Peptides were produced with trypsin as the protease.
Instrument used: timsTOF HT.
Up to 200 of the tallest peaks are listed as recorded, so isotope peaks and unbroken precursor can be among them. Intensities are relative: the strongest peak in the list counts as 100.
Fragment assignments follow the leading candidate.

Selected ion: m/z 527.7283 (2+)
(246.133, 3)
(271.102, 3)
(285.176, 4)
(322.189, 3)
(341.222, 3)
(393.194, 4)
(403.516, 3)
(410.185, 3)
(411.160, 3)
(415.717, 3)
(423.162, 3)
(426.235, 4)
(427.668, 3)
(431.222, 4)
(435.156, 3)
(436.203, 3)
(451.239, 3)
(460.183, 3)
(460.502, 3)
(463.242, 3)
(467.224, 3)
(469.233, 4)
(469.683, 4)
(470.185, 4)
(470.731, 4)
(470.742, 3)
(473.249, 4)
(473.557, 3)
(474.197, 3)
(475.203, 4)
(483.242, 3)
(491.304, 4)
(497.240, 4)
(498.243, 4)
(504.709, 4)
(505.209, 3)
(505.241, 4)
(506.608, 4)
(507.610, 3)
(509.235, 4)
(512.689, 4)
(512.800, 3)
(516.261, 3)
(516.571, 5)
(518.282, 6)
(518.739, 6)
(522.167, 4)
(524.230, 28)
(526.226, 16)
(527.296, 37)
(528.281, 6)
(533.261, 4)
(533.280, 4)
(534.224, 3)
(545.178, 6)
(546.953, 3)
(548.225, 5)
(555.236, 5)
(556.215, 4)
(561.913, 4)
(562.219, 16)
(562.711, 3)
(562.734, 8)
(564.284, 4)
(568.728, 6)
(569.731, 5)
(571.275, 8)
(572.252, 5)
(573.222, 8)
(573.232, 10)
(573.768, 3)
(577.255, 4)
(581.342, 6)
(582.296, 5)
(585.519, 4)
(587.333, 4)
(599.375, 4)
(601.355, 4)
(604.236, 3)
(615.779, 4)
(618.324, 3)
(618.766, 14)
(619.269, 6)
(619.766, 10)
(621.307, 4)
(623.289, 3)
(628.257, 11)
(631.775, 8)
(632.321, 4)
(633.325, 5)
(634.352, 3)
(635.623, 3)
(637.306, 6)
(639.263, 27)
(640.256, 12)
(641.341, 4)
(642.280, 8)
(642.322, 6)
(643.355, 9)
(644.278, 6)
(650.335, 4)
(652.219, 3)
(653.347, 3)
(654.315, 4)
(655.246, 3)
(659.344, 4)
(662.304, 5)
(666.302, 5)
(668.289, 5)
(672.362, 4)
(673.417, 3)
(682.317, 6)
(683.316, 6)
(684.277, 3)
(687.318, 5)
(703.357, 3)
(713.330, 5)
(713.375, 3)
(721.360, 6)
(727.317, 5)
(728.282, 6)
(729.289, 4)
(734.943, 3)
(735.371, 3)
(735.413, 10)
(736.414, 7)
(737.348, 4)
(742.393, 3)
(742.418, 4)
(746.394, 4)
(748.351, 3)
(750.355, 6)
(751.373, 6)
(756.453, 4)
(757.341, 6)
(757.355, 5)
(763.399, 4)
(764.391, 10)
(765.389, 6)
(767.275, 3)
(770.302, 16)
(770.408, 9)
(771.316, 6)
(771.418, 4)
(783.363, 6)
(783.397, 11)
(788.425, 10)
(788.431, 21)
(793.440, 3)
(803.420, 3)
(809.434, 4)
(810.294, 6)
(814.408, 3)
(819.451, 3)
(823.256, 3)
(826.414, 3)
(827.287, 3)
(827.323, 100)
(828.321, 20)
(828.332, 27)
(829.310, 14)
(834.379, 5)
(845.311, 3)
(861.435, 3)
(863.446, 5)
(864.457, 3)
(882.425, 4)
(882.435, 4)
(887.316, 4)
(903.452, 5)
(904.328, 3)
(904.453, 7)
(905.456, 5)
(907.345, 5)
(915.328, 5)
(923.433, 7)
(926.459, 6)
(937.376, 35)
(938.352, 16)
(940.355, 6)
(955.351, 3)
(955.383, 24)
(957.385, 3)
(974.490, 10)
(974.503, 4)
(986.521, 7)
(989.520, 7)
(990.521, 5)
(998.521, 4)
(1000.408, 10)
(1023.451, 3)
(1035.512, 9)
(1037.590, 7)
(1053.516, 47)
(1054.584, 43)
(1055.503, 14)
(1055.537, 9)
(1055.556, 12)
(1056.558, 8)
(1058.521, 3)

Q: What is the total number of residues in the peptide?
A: Residue count: 9.

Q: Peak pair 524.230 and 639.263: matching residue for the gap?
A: The peaks are 115.033 apart, matching aspartate (D) with residue mass 115.027.

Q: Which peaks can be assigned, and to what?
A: y3 +SMR (393.19), y4 +M (524.23), y5 +D (639.26), y6 +M (770.30), y7 +G (827.32), y8 +Q (955.38), y7-NH3 (810.29), y8-H2O (937.38), y8-NH3 (938.35), y8-NH3^2 (469.68), y8-NH3^2+i (470.19), y7+i (828.32), y7+i (828.33)

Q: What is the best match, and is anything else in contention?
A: {"VQGMDMSMR": "99%"}

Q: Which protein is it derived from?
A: Insulinase family protein (D1632_15190, A0A3M7L815), residues 512 to 520.

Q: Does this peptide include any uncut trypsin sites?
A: No, none.

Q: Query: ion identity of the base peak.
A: Peak at m/z 827.323, assigned y7: the last 7 residues (GMDMSMR), charge 1+.